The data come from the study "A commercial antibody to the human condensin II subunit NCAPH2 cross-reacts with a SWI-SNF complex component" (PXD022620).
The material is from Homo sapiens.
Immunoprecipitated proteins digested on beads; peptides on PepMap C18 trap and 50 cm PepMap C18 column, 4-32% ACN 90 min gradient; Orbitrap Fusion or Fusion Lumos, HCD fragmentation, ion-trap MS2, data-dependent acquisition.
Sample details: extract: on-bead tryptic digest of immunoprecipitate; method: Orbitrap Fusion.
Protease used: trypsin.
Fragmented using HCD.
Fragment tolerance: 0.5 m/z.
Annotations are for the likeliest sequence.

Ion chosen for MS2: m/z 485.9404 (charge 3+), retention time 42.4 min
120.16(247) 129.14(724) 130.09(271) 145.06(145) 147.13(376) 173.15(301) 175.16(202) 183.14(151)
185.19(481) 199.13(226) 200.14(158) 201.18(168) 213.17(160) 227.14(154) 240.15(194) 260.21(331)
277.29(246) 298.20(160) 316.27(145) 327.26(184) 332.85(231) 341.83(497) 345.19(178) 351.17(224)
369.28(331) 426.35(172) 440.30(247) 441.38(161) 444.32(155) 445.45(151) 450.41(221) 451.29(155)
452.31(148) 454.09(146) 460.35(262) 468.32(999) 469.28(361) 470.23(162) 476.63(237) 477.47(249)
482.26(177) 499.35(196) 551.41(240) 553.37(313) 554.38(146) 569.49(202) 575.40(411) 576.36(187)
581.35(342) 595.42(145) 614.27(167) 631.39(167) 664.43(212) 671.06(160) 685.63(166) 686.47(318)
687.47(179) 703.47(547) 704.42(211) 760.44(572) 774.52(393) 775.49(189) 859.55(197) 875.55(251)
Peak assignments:
m/z 468.32: b4
m/z 129.14: y1-H2O
m/z 703.47: y6
m/z 341.83: b6 2+
m/z 185.19: b3 2+
m/z 575.40: y5
m/z 774.52: y7
m/z 147.13: y1
m/z 469.28: b4 M+1
m/z 581.35: b5
m/z 260.21: y2
m/z 369.28: b3
m/z 460.35: y4
m/z 875.55: y8
m/z 440.30: a4
m/z 332.85: b6-H2O 2+
m/z 704.42: y6 M+1
m/z 240.15: b2
m/z 775.49: y7 M+1
m/z 576.36: y5 M+1
Proposed peptide: (pyro)-QKEVITAQDTVIK - 0.99
PTMs: cyclisation to pyroglutamate on the N-terminus | Formula: C64H110N16O22 | Theoretical neutral mass: 1454.7981 Da | Protein: Structural maintenance of chromosomes protein 2 (SMC2, O95347) | Location: 878-890 | Measured neutral mass: 1454.799 Da